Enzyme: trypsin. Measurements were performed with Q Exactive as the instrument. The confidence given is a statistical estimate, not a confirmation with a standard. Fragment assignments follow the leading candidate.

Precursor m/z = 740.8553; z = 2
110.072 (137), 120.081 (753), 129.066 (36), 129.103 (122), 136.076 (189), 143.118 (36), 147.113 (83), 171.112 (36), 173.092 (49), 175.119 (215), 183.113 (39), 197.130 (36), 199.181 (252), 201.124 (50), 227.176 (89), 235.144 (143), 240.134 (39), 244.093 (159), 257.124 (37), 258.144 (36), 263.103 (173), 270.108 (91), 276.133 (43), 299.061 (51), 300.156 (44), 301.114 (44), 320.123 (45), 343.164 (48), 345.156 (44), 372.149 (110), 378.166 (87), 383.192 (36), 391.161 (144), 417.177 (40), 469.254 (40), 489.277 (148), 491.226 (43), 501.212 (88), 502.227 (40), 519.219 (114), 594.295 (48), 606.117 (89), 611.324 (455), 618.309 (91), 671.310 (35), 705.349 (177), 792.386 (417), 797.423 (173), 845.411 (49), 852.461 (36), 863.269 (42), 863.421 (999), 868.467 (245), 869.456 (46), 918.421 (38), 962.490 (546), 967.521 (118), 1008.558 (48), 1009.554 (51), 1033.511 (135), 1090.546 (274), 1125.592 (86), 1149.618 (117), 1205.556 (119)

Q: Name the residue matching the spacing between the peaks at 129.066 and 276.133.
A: The gap comes to 147.067. The residue that fits is phenylalanine (F), residue mass 147.068.

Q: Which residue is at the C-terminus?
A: Residue: arginine (R).

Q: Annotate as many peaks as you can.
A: 175.119 (y1 +R) | 489.277 (y5) | 705.349 (y7 +SE) | 792.386 (y8 +S) | 863.421 (y9 +A) | 962.490 (y10 +V) | 1090.546 (y12 +GA) | 129.066 (b2 +GA) | 276.133 (b3 +F) | 391.161 (b4 +D) | 519.219 (b6 +GA) | 845.411 (y9-H2O) | 501.212 (b6-H2O) | 671.310 (b8-H2O) | 491.226 (a6) | 143.118 (int(AV-CO)) | 171.112 (int(AV)) | 173.092 (int(AT)) | 240.134 (int(VAS-H2O)) | 244.093 (int(DGA)) | 258.144 (int(VAS)) | 263.103 (int(FD)) | 320.123 (int(FDG)) | 120.081 (imm(F))

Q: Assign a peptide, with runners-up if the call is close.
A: GAFDGAVASSEATAAR
Probability: 99%
Another precursor seems to contribute: LIEGTVASVPPQGGR [z=2] - 227.176 (b2) | 611.324 (y6) | 797.423 (y8) | 868.467 (y9) | 1125.592 (y12)